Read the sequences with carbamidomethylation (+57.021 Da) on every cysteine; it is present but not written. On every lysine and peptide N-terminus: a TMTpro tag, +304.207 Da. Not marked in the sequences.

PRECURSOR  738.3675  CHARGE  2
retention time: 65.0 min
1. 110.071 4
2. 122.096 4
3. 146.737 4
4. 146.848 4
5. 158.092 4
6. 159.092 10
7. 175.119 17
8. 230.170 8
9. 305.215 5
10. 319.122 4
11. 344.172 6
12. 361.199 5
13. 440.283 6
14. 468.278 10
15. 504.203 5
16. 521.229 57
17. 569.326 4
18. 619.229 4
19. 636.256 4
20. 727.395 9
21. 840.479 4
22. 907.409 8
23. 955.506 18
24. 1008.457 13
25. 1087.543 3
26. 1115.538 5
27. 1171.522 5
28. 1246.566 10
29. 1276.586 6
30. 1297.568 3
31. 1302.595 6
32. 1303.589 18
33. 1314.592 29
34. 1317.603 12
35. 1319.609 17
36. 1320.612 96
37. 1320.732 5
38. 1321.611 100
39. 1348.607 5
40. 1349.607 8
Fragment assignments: [(175.119, "y1"), (361.199, "y2"), (521.229, "y3"), (636.256, "y4"), (907.409, "y7"), (1008.457, "y8"), (468.278, "b1"), (569.326, "b2"), (727.395, "b4"), (840.479, "b5"), (955.506, "b6"), (1115.538, "b7"), (158.092, "y1-NH3"), (344.172, "y2-NH3"), (504.203, "y3-NH3"), (619.229, "y4-NH3"), (440.283, "a1"), (1087.543, "a7"), (159.092, "Imm-W"), (305.215, "intact tag")]
Candidates:
1. YTGTLDCWR | 0.99
Modifications: only the fixed ones
Error: +0.3 ppm
Explained intensity: 36%
Residues whose order the peaks leave open: G3-T4

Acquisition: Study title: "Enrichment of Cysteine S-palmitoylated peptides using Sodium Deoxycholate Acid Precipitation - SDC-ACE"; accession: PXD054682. The study covers Acyrthosiphon pisum and Mus musculus. Experimental condition: material: tissue membrane protein fraction (pooled TMT mix of six tissues); tmt channels: kidney, heart, brain, liver, brown adipose tissue, white adipose tissue (2 replicates each), tissue mixture; extract: SDC-ACE enriched de-palmitoylated peptides; method: TMTpro labelling, high pH RP fractionation, Orbitrap Exploris 480, HCD; fraction: high pH fraction 04. Peptides were generated by digestion with trypsin. Ions fragmented via HCD.